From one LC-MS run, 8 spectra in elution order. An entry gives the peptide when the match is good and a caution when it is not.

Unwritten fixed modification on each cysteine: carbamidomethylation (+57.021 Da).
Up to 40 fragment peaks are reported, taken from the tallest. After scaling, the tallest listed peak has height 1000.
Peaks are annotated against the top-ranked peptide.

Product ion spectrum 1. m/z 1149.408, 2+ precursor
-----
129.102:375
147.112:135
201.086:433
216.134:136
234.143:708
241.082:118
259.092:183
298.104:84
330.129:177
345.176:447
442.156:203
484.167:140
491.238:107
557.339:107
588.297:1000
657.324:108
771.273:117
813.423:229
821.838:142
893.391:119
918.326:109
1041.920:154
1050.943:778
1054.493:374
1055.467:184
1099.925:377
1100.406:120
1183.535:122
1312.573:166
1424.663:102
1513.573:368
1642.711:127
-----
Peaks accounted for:
- 129.102: y1-H2O
- 147.112: y1
- 201.086: b2
- 216.134: y2-H2O
- 234.143: y2
- 241.082: int(EE-H2O)
- 259.092: int(EE)
- 330.129: b3
- 345.176: y3-H2O
- 491.238: y4
- 588.297: y5
- 657.324: y6-H3PO4
- 771.273: b8-H2O
- 813.423: y7-H3PO4
- 893.391: y7-H2O
- 918.326: b9
- 1099.925: precursor-H3PO4++
Best match: AEEEGGSEEEGS[Phospho]DRS[Phospho]PQESK selected as M+1
Certainty: 0.80
Alternative assignments: AEEEGGS[Phospho]EEEGSDRS[Phospho]PQESK selected as M+1 (prob. 0.05)

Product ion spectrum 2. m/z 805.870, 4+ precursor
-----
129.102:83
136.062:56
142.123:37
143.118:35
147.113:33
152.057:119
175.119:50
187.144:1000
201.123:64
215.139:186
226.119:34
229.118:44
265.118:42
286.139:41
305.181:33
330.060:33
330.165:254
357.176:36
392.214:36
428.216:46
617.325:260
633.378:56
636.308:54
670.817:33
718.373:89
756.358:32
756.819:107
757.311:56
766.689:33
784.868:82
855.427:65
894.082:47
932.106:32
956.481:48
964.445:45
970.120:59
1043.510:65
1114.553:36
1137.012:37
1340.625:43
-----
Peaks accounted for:
- 129.102: y1-H2O
- 147.113: y1
- 187.144: a2
- 201.123: y2-NH3
- 215.139: b2
- 226.119: int(PQ)
- 229.118: int(ID)
- 265.118: int(YT)
- 286.139: int(DLG)
- 305.181: y3
- 330.165: b3
- 357.176: int(DLGA)
- 392.214: y4
- 428.216: y8++
- 617.325: y6
- 718.373: y7
- 784.868: y15++
- 855.427: y8
- 956.481: y9
- 964.445: y28+++
- 1043.510: y10
- 1114.553: b11
- 1340.625: y27-H3PO4++
Best match: TIDLGAAAHYTGDKAS[Phospho]PDQNASTHTPQSSAK
Certainty: 0.80
Alternative assignments: TIDLGAAAHYT[Phospho]GDKASPDQNASTHTPQSSAK (prob. 0.05)

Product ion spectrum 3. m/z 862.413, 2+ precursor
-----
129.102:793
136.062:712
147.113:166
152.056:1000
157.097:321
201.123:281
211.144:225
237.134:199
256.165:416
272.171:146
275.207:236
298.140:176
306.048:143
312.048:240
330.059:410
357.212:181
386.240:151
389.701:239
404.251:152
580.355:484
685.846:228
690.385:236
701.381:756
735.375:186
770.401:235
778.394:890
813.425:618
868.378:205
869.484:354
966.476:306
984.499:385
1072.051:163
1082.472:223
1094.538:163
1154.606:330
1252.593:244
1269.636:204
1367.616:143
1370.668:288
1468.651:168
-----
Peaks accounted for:
- 129.102: a2
- 147.113: y1
- 157.097: b2
- 201.123: int(VT)
- 256.165: b3
- 275.207: y2
- 298.140: int(PAE)
- 357.212: b4
- 386.240: y3-H2O
- 404.251: y3
- 685.846: y13-H3PO4++
- 701.381: y6
- 735.375: y14-H3PO4++
- 770.401: y7-H3PO4
- 813.425: precursor-H3PO4++
- 868.378: y7
- 984.499: y9-H3PO4
- 1082.472: y9
- 1154.606: y11-H3PO4
- 1269.636: y12-H3PO4
- 1367.616: y12
- 1370.668: y13-H3PO4
- 1468.651: y13
Best match: GVVTN[Deamidated]GLDVS[Phospho]PAEEKK
Certainty: 0.90
Mods: deamidation on N5 and phosphorylation on S10
Chemical formula: C70H119N18O30P

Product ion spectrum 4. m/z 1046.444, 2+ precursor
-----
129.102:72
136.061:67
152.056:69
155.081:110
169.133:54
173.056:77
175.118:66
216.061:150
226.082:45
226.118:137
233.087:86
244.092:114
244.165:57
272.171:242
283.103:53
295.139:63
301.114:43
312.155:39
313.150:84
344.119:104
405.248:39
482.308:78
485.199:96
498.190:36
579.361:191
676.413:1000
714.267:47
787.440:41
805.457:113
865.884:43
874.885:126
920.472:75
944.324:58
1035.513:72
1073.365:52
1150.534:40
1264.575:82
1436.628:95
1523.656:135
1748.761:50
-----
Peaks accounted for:
- 155.081: int(PG)
- 173.056: int(GD)
- 175.118: y1
- 216.061: b2
- 226.118: int(QP)
- 244.092: int(DQ)
- 272.171: y2
- 313.150: int(PGAS)
- 344.119: b3
- 405.248: int(PPPL)
- 482.308: y4
- 485.199: int(PGASGD)
- 498.190: b5
- 579.361: y5
- 676.413: y6
- 787.440: y7-H2O
- 805.457: y7
- 865.884: y17-H2O++
- 874.885: y17++
- 920.472: y8
- 1035.513: y9
- 1150.534: y10
- 1264.575: y11
- 1436.628: y13
- 1523.656: y14
- 1748.761: y17
Best match: [Carbamyl]-GDQPGASGDNDDDEPPPLPR
Certainty: 0.85
Mods: carbamylation on the N-terminus
Chemical formula: C84H126N26O37

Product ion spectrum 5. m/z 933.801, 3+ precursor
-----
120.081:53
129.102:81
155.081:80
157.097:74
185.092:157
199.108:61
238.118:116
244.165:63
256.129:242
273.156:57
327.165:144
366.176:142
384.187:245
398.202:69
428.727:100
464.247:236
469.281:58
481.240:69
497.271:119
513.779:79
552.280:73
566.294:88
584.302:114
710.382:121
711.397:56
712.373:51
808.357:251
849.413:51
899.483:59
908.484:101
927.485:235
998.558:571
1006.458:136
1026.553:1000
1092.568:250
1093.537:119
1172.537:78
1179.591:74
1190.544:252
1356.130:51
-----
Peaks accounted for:
- 513.779: y8++
- 1026.553: y8
- 1179.591: y21++
Best match: VAAAAGSGPSPPCSPGHDRERQPLLDR selected as M+1
Certainty: 0.30

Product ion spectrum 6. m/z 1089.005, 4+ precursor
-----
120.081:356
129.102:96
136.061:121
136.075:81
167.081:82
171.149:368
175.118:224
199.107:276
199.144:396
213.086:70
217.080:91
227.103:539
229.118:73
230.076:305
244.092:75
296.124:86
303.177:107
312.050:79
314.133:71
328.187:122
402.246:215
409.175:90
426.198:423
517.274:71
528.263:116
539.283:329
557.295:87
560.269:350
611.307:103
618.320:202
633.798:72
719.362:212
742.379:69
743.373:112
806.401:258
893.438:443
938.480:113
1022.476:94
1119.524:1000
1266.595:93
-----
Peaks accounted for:
- 120.081: imm(F)
- 171.149: a2
- 175.118: y1
- 199.107: int(TP)
- 199.144: b2
- 217.080: int(SE)
- 227.103: int(EP)
- 229.118: int(VE)
- 296.124: int(EPS-H2O)
- 303.177: y2
- 314.133: int(EPS)
- 328.187: b3
- 402.246: y3
- 517.274: y4
- 528.263: int(PSETL)
- 560.269: y10++
- 618.320: y5
- 633.798: y11++
- 719.362: y6
- 806.401: y7
- 893.438: y8
- 938.480: b9-H2O
- 1022.476: y9
- 1119.524: y10
- 1266.595: y11
Best match: VVEPSETLTIVSETPTEVHPEPS[Phospho]PSTM[Oxidation]DFPESSTTDVQR selected as M+1
Certainty: 0.25
Alternative assignments: VVEPSETLTIVSET[Phospho]PTEVHPEPSPSTM[Oxidation]DFPESSTTDVQR selected as M+1 (prob. 0.15); VVEPS[Phospho]ETLTIVSETPTEVHPEPSPSTM[Oxidation]DFPESSTTDVQR selected as M+1 (prob. 0.10); VVEPSETLTIVS[Phospho]ETPTEVHPEPSPSTM[Oxidation]DFPESSTTDVQR selected as M+1 (prob. 0.10)

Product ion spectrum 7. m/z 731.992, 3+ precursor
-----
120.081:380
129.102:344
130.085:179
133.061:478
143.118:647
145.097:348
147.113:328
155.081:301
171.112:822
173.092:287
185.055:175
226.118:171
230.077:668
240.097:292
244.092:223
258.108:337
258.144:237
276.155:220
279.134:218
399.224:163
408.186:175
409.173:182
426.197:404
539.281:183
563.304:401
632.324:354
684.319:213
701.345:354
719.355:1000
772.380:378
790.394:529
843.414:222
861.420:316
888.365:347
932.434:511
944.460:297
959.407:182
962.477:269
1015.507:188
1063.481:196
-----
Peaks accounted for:
- 120.081: imm(F)
- 129.102: y1-H2O
- 130.085: y1-NH3
- 143.118: a2
- 145.097: int(AT-CO)
- 147.113: y1
- 155.081: int(AT-H2O)
- 171.112: b2
- 173.092: int(AT)
- 240.097: int(EQ-H2O)
- 258.108: int(EQ)
- 258.144: y2-H2O
- 276.155: y2
- 399.224: b4
- 409.173: y7++
- 563.304: y5
- 632.324: y6-H3PO4
- 719.355: y7-H3PO4
- 790.394: y8-H3PO4
- 888.365: y8
- 932.434: b8
- 959.407: y9
- 962.477: y10-H3PO4
- 1063.481: b9
Best match: VALDFEQEMATAASS[Phospho]SSLEK
Certainty: 0.80
Alternative assignments: VALDFEQEMATAASSS[Phospho]SLEK (prob. 0.10); VALDFEQEMATAASSSS[Phospho]LEK (prob. 0.05)

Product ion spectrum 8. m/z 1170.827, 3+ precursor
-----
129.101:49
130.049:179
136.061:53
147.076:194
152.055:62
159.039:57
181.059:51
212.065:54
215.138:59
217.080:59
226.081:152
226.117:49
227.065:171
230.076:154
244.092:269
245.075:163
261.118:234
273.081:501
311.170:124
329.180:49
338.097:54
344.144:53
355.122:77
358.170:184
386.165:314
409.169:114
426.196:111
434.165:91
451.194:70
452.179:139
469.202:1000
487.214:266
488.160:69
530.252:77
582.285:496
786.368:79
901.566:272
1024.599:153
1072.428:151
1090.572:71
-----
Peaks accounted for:
- 130.049: y1-NH3
- 147.076: y1
- 159.039: b1
- 215.138: int(LT)
- 217.080: int(ED-CO)
- 227.065: int(ED-H2O)
- 230.076: int(GDG)
- 244.092: y2-NH3
- 245.075: int(ED)
- 261.118: y2
- 273.081: b2
- 311.170: int(NLT-H2O)
- 329.180: int(NLT)
- 344.144: int(DVE)
- 358.170: a3
- 386.165: b3
- 469.202: b4-H2O
- 487.214: b4
- 488.160: y4-NH3
- 582.285: b5-H2O
- 786.368: b6
- 1072.428: y9-NH3
Best match: [Carbamyl]-DNLTLWTSDM[Oxidation]QGDGEEQNKEALQDVEDENQ
Certainty: 0.40

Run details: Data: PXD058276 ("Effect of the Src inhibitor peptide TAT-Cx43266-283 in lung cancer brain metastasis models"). The sample was obtained from Mus musculus. The sample: extract: phosphopeptides (titanium dioxide enrichment). enzyme=trypsin. Analysis was carried out on Q Exactive.